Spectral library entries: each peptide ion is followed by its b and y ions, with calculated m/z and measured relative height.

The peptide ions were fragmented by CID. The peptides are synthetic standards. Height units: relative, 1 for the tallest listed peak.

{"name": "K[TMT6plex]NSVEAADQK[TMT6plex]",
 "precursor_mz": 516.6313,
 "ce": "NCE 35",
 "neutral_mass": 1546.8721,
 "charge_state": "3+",
 "peaks": [[252.671,0.05,"y2++"],[310.184,0.04,"y3++"],[329.708,0.08,"b4++"],[345.703,0.06,"y4++"],[376.276,0.45,"y1+"],[381.221,0.13,"y5++"],[394.229,0.12,"b5++"],[429.748,0.30,"b6++"],[445.743,0.18,"y6++"],[465.266,1.00,"b7++"],[472.308,0.09,"b2+"],[495.277,0.21,"y7++"],[504.334,0.52,"y2+"],[522.780,0.11,"b8++"],[538.793,0.02,"y8++"],[559.340,0.04,"b3+"],[586.809,0.60,"b9++"],[595.814,0.02,"y9++"],[619.361,0.46,"y3+"],[658.409,0.12,"b4+"],[690.398,0.17,"y4+"],[761.435,0.08,"y5+"],[787.451,0.10,"b5+"],[858.488,0.05,"b6+"],[890.478,0.05,"y6+"],[929.525,0.02,"b7+"],[1044.552,0.02,"b8+"]]}

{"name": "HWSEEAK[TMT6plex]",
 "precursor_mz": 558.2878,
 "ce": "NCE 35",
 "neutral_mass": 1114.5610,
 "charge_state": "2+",
 "peaks": [[324.146,0.52,"b2+"],[353.203,0.02,"y4++"],[376.276,0.37,"y1+"],[411.178,0.04,"b3+"],[447.313,0.18,"y2+"],[489.758,0.16,"y6++"],[540.220,0.82,"b4+"],[576.355,0.19,"y3+"],[669.263,0.08,"b5+"],[705.398,0.20,"y4+"],[740.300,0.11,"b6+"],[792.430,1.00,"y5+"],[978.509,0.13,"y6+"]]}

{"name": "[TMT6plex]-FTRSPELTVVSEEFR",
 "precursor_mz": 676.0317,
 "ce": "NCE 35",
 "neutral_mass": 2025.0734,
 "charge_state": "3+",
 "peaks": [[317.697,0.07,"b3++"],[322.187,0.37,"y2+"],[361.213,0.03,"b4++"],[377.239,0.04,"b1+"],[433.224,0.01,"y7++"],[451.230,0.09,"y3+"],[474.261,0.19,"b6++"],[478.286,0.02,"b2+"],[530.803,0.04,"b7++"],[580.273,0.03,"y4+"],[581.327,0.15,"b8++"],[630.861,0.27,"b9++"],[634.387,0.02,"b3+"],[653.338,0.01,"y11++"],[667.305,0.09,"y5+"],[680.395,0.09,"b10++"],[721.419,0.01,"b4+"],[723.911,0.13,"b11++"],[766.373,0.22,"y6+"],[774.904,0.07,"y13++"],[788.433,0.37,"b12++"],[825.428,0.04,"y14++"],[852.954,1.00,"b13++"],[865.441,0.09,"y7+"],[926.488,0.10,"b14++"],[947.515,0.02,"b6+"],[966.489,0.09,"y8+"],[1060.599,0.02,"b7+"],[1079.573,0.08,"y9+"],[1161.646,0.02,"b8+"],[1260.715,0.02,"b9+"],[1305.668,0.04,"y11+"],[1359.783,0.02,"b10+"],[1392.701,0.02,"y12+"]]}

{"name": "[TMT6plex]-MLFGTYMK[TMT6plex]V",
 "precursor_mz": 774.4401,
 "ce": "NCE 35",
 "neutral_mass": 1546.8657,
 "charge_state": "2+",
 "peaks": [[361.211,0.57,"b1+"],[474.295,0.66,"b2+"],[475.344,0.35,"y2+"],[594.338,0.06,"y8++"],[606.385,0.30,"y3+"],[621.363,0.55,"b3+"],[678.385,0.24,"b4+"],[715.901,0.92,"b8++"],[769.448,0.11,"y4+"],[779.432,0.11,"b5+"],[870.496,0.24,"y5+"],[927.517,0.88,"y6+"],[942.496,0.23,"b6+"],[1073.536,0.25,"b7+"],[1074.586,1.00,"y7+"],[1187.670,0.59,"y8+"]]}

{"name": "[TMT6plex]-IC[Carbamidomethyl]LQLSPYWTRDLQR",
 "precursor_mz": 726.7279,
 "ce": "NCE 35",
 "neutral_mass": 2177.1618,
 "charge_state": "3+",
 "peaks": [[303.178,0.01,"y2+"],[343.254,0.06,"b1+"],[344.198,0.02,"y5++"],[416.262,0.33,"y3+"],[487.762,0.03,"y7++"],[503.285,0.12,"b2+"],[531.289,0.06,"y4+"],[616.369,0.09,"b3+"],[617.820,0.08,"y9++"],[661.336,0.05,"y10++"],[687.390,0.01,"y5+"],[744.428,0.21,"b4+"],[781.907,0.05,"y12++"],[788.437,0.01,"y6+"],[824.448,0.06,"b11++"],[838.449,0.06,"y13++"],[857.512,0.13,"b5+"],[881.961,1.00,"b12++"],[918.465,0.32,"y14++"],[938.503,0.07,"b13++"],[944.544,0.18,"b6+"],[974.517,0.06,"y7+"],[1002.532,0.36,"b14++"],[1204.660,0.03,"b8+"]]}

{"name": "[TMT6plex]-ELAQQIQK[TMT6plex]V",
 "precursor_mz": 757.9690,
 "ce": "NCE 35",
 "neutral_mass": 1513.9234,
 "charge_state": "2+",
 "peaks": [[359.213,0.23,"b1+"],[472.297,0.24,"b2+"],[475.344,0.14,"y2+"],[543.334,0.23,"b3+"],[578.866,0.01,"y8++"],[603.403,0.27,"y3+"],[671.393,0.21,"b4+"],[699.429,1.00,"b8++"],[716.487,0.21,"y4+"],[799.451,0.25,"b5+"],[844.545,0.18,"y5+"],[912.535,0.20,"b6+"],[972.604,0.22,"y6+"],[1040.594,0.14,"b7+"],[1043.641,0.28,"y7+"],[1156.725,0.19,"y8+"]]}

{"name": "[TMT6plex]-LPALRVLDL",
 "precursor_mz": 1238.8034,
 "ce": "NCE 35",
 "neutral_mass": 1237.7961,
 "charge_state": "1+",
 "peaks": [[624.428,0.01,"b4+"],[780.529,0.03,"b5+"],[879.598,0.02,"b6+"],[896.556,0.02,"y8+"],[992.682,0.04,"b7+"],[1107.709,1.00,"b8+"]]}

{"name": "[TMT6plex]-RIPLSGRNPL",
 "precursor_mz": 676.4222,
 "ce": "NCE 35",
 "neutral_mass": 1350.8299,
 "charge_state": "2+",
 "peaks": [[229.155,0.12,"y2+"],[343.198,0.07,"y3+"],[386.271,0.54,"b1+"],[398.766,0.02,"b5++"],[427.248,0.05,"y8++"],[483.790,0.20,"y9++"],[499.299,0.20,"y4+"],[505.327,0.68,"b7++"],[556.320,0.08,"y5+"],[562.349,0.76,"b8++"],[596.408,0.07,"b3+"],[610.875,0.66,"b9++"],[643.352,0.10,"y6+"],[709.492,0.07,"b4+"],[756.436,0.03,"y7+"],[796.524,0.05,"b5+"],[853.546,1.00,"b6+"],[966.573,0.78,"y9+"],[1009.647,0.07,"b7+"],[1123.690,0.03,"b8+"]]}

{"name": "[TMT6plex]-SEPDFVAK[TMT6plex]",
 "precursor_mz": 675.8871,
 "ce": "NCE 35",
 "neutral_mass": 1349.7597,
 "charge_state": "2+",
 "peaks": [[317.202,0.12,"b1+"],[376.276,0.17,"y1+"],[446.245,0.63,"b2+"],[447.313,0.38,"y2+"],[453.268,0.01,"y6++"],[517.790,0.05,"y7++"],[543.298,0.05,"b3+"],[546.381,0.12,"y3+"],[658.325,1.00,"b4+"],[693.450,0.78,"y4+"],[805.393,0.14,"b5+"],[808.477,0.03,"y5+"],[904.461,0.21,"b6+"],[905.529,0.95,"y6+"],[975.498,0.13,"b7+"],[1034.572,0.08,"y7+"]]}

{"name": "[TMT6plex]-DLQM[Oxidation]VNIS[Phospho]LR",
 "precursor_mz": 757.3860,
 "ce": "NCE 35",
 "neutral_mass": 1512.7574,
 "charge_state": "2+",
 "peaks": [[288.203,1.00,"y2+"],[345.197,0.67,"b1+"],[455.201,0.36,"y3+"],[458.281,0.29,"b2+"],[464.720,0.04,"y7++"],[528.749,0.12,"y8++"],[568.285,0.30,"y4+"],[585.291,0.17,"y9++"],[586.340,0.80,"b3+"],[682.328,0.41,"y5+"],[733.375,1.00,"b4+"],[781.397,0.24,"y6+"],[832.444,0.54,"b5+"],[928.432,0.24,"y7+"],[946.487,0.74,"b6+"],[1056.491,0.23,"y8+"],[1059.571,0.70,"b7+"],[1169.575,0.36,"y9+"],[1226.569,0.01,"b8+"],[1339.653,0.13,"b9+"]]}

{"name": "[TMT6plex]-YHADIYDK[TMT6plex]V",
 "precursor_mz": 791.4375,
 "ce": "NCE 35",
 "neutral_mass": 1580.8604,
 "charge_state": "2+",
 "peaks": [[358.682,0.08,"b4++"],[393.234,0.19,"b1+"],[433.763,0.01,"y5++"],[475.344,1.00,"y2+"],[530.292,0.20,"b2+"],[590.371,0.11,"y3+"],[595.324,0.09,"y8++"],[601.330,0.16,"b3+"],[716.357,0.83,"b4+"],[732.898,0.39,"b8++"],[753.434,0.22,"y4+"],[829.441,0.17,"b5+"],[866.518,0.62,"y5+"],[981.545,0.27,"y6+"],[992.504,0.08,"b6+"],[1052.583,0.25,"y7+"],[1107.531,0.96,"b7+"],[1189.641,0.34,"y8+"]]}